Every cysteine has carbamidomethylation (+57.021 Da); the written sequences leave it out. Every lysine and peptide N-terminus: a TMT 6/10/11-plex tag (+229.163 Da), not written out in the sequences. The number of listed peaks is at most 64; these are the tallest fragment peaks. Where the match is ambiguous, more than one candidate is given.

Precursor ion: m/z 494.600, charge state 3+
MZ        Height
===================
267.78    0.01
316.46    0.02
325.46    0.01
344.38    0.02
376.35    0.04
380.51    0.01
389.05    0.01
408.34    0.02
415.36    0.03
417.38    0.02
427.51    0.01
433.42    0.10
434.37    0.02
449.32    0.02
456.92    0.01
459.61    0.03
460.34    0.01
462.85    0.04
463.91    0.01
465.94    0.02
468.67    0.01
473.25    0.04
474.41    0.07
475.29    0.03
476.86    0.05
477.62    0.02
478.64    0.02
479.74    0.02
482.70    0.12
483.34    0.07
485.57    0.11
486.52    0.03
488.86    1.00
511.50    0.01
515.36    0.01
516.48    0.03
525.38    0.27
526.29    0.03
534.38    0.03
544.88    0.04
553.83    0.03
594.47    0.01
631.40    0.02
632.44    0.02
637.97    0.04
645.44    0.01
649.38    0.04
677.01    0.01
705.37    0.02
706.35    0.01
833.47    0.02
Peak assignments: y1 (376.35), y2 (433.42), y3 (534.38), y4 (649.38), y7++ (483.34), b5 (705.37), b8++ (525.38), y2-H2O (415.36), y4-NH3 (632.44), parent-H2O+++ (488.86), y2 isotope (434.37), b5 isotope (706.35)
Peptide: EASSTQDTGK, 99%
Modifications: only the fixed ones
Explained intensity: 61%
Taxon: Homo sapiens
Neutral mass: 1480.778 Da
Residues whose order the peaks leave open: E1-S3, S4-T5

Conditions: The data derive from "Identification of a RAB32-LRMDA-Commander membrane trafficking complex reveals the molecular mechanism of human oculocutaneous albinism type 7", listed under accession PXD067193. Sample source (organism): Homo sapiens. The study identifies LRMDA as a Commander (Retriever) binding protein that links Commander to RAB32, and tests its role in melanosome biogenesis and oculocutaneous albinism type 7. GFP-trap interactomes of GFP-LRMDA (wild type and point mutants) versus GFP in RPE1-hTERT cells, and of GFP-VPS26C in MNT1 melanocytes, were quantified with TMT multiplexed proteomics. Recorded for this sample: material: GFP-trap pulldown from cultured cells; treatment: GFP-trap pull-down; method: TMT 10plex, high-pH fractionated, SPS-MS3, Proteome Discoverer result file. Proteolysis: trypsin. Fragmentation was carried out by CID. Low-resolution MS/MS; allow 0.5 m/z on fragment masses.